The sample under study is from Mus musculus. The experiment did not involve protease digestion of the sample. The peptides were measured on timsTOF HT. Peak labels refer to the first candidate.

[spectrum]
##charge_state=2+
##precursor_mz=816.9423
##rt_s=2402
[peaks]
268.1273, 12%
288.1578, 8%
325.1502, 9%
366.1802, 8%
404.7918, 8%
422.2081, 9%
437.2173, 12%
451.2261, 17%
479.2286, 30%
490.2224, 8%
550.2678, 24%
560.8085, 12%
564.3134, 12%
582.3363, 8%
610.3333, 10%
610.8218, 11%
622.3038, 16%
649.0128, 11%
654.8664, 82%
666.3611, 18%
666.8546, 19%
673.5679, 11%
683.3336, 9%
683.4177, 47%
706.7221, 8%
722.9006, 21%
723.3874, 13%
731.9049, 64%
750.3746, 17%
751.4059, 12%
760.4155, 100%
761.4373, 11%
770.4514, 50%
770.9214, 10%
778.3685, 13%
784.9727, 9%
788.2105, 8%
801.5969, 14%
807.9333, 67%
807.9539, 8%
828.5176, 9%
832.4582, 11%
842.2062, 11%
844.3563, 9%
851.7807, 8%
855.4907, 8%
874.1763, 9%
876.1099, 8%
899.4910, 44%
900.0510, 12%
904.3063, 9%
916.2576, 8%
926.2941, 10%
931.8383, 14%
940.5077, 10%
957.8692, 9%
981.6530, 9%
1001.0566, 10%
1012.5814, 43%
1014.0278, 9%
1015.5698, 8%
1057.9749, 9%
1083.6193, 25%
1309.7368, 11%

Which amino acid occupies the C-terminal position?
Glycine, G.

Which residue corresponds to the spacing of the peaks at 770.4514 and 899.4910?
The residue mass of glutamate (E) is 129.0426, which matches the gap of 129.0396.

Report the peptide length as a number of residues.
Residues: 17.

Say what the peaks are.
683.42 is y6 | 770.45 is y7 +S | 899.49 is y8 +E | 1012.58 is y9 +L | 1083.62 is y10 +A | 654.87 is y13^2+ +PGA | 731.90 is y15^2+ +PG | 760.42 is y16^2+ +G | 268.13 is b3 +[Acetyl]-AGP | 325.15 is b4 +G | 422.21 is b5 +P | 479.23 is b6 +G | 550.27 is b7 +A | 722.90 is y15-H2O^2+ | 723.39 is y15-NH3^2+ | 751.41 is y16-H2O^2+ | 770.92 is b16-NH3^2+ | 807.93 is parent-H2O^2+

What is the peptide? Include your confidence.
[Acetyl]-AGPGPGAALESPRQLLG (almost certain)

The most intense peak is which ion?
The m/z 760.4155 peak is y16^2+, meaning the last 16 residues (GPGPGAALESPRQLLG), charge 2+.

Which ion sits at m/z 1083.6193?
Peak at m/z 1083.6193, assigned y10: the last 10 residues (ALESPRQLLG), charge 1+.